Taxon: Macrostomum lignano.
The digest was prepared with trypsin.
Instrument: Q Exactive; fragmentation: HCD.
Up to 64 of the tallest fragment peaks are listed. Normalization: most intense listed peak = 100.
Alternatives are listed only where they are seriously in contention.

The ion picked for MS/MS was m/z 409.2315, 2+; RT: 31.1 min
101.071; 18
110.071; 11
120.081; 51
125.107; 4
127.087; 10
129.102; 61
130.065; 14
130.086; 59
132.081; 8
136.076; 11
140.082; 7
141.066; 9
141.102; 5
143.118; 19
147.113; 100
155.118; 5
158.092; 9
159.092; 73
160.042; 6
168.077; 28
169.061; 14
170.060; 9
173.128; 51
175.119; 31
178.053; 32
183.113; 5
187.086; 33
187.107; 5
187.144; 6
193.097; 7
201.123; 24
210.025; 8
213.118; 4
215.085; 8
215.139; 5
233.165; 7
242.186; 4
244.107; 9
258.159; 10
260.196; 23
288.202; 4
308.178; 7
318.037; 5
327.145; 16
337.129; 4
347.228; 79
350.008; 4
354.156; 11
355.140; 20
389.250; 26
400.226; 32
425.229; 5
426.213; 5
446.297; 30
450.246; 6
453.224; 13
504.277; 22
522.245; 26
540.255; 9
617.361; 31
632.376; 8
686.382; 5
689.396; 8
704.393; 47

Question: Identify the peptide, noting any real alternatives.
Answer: QGWVSLK (0.99)

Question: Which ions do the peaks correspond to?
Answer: {"101.071": "a1", "129.102": "y1-18", "130.086": "y1-17", "147.113": "y1", "158.092": "a2", "159.092": "Imm-W", "168.077": "b2-18", "169.061": "b2-17", "173.128": "SL-28 internal", "183.113": "SL-18 internal", "187.107": "VS internal", "201.123": "SL internal", "215.139": "y4-17(2+)", "242.186": "y2-18", "244.107": "GW internal", "260.196": "y2", "308.178": "y5-17(2+)", "347.228": "y3", "354.156": "b3-18", "355.140": "b3-17", "400.226": "parent-18(2+)", "446.297": "y4", "453.224": "b4-18", "540.255": "b5-18", "632.376": "y5", "689.396": "y6"}